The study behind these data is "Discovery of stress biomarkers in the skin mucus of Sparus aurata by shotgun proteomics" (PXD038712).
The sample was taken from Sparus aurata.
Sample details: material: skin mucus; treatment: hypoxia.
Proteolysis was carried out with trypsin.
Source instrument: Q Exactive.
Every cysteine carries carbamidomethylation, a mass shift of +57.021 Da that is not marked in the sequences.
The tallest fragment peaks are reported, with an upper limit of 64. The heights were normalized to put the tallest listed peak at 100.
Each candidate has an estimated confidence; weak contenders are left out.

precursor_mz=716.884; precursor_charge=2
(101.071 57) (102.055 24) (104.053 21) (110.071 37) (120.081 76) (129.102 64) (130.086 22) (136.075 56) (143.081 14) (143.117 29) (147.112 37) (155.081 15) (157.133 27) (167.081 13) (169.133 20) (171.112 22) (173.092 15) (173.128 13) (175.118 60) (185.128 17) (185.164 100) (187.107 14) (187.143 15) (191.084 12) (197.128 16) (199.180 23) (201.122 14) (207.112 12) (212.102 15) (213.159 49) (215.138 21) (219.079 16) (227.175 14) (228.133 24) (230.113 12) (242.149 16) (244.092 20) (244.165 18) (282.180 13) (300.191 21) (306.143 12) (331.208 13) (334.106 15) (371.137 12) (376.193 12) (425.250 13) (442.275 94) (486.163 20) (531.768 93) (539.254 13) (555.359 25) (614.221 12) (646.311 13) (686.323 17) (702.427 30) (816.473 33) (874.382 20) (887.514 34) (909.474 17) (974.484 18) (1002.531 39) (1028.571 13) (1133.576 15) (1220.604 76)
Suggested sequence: IVSMDANFIPVAR
Match confidence: very high
Modified residues: none | Formula: C64H105N17O18S | Matched intensity: 48% | Bonds covered: 9 of 12 | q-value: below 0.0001 | Protein match: Alpha-2-macroglobulin-like (LOC115569121, A0A671ULM8) | Organism: Sparus aurata
Peak labels: 175.118 y1+ +R | 442.275 y4+ +PVA | 555.359 y5+ +I | 702.427 y6+ +F | 816.473 y7+ +N | 887.514 y8+ +A | 1002.531 y9+ +D | 1133.576 y10+ +M | 1220.604 y11+ +S | 213.159 b2+ +IV | 300.191 b3+ +S | 425.250 y4-NH3+ | 282.180 b3-H2O+ | 185.164 a2+ | 143.117 int. VA-CO | 169.133 int. PV-CO | 171.112 int. VA | 187.107 int. VS | 191.084 int. SM-CO | 197.128 int. PV | 219.079 int. SM | 334.106 int. SMD | 104.053 M immonium | 120.081 F immonium